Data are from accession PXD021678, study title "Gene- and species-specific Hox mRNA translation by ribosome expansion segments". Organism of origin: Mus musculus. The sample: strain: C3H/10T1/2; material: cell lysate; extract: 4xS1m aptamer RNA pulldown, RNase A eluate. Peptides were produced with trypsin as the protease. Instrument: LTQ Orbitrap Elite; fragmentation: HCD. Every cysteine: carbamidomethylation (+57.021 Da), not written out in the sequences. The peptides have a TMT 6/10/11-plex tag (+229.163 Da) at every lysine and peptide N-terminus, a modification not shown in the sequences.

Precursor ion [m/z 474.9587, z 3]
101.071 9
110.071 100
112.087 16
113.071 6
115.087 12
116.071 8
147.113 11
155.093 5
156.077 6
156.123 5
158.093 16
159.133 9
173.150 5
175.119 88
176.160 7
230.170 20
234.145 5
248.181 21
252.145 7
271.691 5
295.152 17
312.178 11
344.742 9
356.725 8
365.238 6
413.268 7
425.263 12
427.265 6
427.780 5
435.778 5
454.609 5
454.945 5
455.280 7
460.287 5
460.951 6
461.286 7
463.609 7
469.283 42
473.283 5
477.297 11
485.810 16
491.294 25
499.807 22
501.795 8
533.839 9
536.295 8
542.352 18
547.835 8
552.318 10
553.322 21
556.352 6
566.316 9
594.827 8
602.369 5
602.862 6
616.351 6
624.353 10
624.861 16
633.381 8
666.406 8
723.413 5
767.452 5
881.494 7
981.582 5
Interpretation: RRNTLQLHR (prob. 0.99)
Theoretical neutral mass: 1421.8531 Da
Cleavages seen: 7 of 8
Source protein: Large ribosomal subunit protein eL15 (Rpl15, Q9CZM2)
Protein positions: 194-202
Taxon: Mus musculus
Fragment ions: y1 at 175.12, y2 at 312.18, y3 at 425.26, y4 at 553.32, y5 at 666.41, y6 at 767.45, y7 at 881.49, b2^2 at 271.69, b5^2 at 435.78, b6^2 at 499.81, b7^2 at 556.35, y1-NH3 at 158.09, y2-NH3 at 295.15, y4-NH3 at 536.30, b5-NH3^2 at 427.27, b6-NH3 at 981.58, b6-NH3^2 at 491.29, b7-NH3^2 at 547.84, p-NH3^3 at 469.28, immonium Q at 101.07, immonium H at 110.07, immonium R-NH3 at 112.09, whole tag at 230.17